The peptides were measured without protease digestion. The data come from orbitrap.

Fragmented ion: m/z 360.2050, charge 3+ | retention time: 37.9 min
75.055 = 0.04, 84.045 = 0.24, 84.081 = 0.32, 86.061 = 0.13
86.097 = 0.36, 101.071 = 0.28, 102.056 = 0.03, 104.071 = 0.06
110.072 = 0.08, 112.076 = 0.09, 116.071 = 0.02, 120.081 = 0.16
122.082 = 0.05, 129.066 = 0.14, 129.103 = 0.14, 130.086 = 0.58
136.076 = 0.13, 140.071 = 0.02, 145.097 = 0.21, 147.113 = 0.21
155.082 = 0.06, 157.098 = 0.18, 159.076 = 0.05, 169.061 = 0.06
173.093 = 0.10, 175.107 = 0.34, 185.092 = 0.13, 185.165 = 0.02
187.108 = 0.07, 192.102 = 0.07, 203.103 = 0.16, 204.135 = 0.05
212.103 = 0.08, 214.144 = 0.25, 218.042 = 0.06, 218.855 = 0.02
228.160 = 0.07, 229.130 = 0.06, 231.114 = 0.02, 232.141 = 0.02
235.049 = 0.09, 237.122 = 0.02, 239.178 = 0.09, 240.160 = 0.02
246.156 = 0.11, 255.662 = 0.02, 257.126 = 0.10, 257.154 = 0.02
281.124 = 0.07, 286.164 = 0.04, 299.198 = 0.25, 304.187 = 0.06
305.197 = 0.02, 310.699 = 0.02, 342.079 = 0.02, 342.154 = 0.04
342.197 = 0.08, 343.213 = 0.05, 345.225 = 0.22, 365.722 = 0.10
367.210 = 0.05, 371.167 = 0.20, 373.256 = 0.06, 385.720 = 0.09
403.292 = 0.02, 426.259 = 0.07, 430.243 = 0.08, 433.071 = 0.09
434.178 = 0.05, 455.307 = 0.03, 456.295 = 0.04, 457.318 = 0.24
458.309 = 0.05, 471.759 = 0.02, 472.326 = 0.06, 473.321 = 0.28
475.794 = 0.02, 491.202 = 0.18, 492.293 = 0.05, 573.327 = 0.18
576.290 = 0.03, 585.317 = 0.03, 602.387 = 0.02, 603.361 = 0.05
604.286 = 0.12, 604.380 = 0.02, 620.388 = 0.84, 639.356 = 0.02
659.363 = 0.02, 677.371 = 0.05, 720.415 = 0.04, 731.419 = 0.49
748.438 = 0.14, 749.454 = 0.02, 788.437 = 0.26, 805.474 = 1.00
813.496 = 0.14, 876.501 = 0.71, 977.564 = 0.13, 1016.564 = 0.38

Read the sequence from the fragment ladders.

The precursor appears at m/z 360.2050 with charge 3+; its neutral mass is 1077.593 Da.

y ions: C-terminus first, starting mass water plus a proton (19.018):
y1 147.113: +128.095 = K
y2 204.135: +57.022 = G
y4 473.321: +269.186 = a mass that would fit L/I + R
y5 620.388: +147.067 = F
y6 748.438: +128.050 = Q
y7 805.474: +57.036 = G
y8 876.501: +71.027 = A
y9 977.564: +101.063 = T
From: last y ion; to: whole peptide (MH+); difference: 101.04 = T

Combined: TTAGQF<gap 269.186>GK. These steps give only the mass of each gap.

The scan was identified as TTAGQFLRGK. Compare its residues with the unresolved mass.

269.186 Da is LR, whose residues add up to 269.185.
Total: 1077.593 Da calculated, 1077.593 Da from the precursor.

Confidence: very high
What each peak is: immonium Q-17 84.045, immonium K-17 84.081, immonium L/I 86.097, immonium Q 101.071, immonium F 120.081, internal AG 129.066, y(1)-18 129.103, y(1)-17 130.086, internal TA-28 145.097, y(1) 147.113, internal TA-18 155.082, internal TA 173.093, a(2) 175.107, b(2)-18 185.092, y(2)-17 187.108, b(2) 203.103, y(2) 204.135, internal AGQ 257.126, y(5)^2 310.699, y(3)-17 343.213, y(8)-17^2 430.243, y(4)-18 455.307, y(4)-17 456.295, y(4) 473.321, y(5)-17 603.361, y(5) 620.388, y(6)-17 731.419, y(6) 748.438, y(7)-17 788.437, y(7) 805.474, y(8) 876.501, y(9) 977.564